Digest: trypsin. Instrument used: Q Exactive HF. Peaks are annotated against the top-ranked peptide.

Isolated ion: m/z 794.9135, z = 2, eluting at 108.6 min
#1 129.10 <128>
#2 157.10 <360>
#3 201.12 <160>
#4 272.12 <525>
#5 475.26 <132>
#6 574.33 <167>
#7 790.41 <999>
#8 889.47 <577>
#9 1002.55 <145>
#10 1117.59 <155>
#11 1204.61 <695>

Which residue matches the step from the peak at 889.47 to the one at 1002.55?
The gap comes to 113.08. The residue that fits is leucine or isoleucine (L/I), residue mass 113.08.

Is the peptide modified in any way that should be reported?
No, there is none to report.

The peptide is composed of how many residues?
Residues: 16.

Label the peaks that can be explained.
129.10: a2 | 157.10: b2 | 201.12: internal-IS | 272.12: b3 | 475.26: y5 | 574.33: y6 | 790.41: y8 | 889.47: y9 | 1002.55: y10 | 1117.59: y11 | 1204.61: y12

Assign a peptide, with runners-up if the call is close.
GVDISDLVSEVGATAR
Posterior probability: 0.99